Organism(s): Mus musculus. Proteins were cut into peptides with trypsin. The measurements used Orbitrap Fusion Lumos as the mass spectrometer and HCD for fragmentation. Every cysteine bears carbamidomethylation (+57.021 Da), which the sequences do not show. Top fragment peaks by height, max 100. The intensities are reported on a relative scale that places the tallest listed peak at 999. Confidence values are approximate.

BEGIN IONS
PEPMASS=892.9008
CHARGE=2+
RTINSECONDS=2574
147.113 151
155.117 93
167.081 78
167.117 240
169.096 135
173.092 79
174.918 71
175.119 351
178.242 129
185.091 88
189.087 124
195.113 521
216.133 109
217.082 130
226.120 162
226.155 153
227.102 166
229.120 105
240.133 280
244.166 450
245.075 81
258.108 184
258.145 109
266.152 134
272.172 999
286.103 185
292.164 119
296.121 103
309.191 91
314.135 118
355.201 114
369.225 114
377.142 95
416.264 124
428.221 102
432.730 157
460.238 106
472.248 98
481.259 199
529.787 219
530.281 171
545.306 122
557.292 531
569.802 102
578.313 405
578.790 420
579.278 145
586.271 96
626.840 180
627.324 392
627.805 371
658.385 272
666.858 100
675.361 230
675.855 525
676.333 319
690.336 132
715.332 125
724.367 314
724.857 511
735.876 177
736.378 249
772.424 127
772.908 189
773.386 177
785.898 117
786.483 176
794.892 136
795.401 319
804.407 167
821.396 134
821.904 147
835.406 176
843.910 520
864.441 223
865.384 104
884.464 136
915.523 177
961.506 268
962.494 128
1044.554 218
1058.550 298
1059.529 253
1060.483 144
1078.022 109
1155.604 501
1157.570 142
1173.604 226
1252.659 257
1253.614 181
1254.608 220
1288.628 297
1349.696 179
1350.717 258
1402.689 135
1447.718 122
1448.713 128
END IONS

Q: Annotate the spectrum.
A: 175.12 is y1+, 189.09 is a2+, 217.08 is b2+, 286.10 is b3-H3PO4+, 416.26 is y3+, 545.31 is y4+, 578.31 is y9-H2O++, 578.79 is y9-NH3++, 658.39 is y5+, 735.88 is y12-H3PO4++, 736.38 is y12-H3PO4++ isotope, 786.48 is y6+, 843.91 is precursor-H3PO4++, 915.52 is y7+, 1044.55 is y8+, 1155.60 is y9-H2O+, 1173.60 is y9+, 1288.63 is y10+

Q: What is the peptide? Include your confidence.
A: SES[Phospho]LDEEEKLELQR
Confidence in the match: 0.98
Other contenders: none in contention

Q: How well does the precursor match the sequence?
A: The error is -0.4 ppm, given a calculated m/z of 892.9011.

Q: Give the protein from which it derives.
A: cAMP-regulated phosphoprotein 21 (Arpp21, Q9DCB4), residues 30 to 43.

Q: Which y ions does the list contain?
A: y1, y3, y4, y5, y6, y7, y8, y9 and y10.

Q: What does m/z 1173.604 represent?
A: What appears at m/z 1173.604 is y9+, namely the last 9 residues (EEEKLELQR), charge 1+.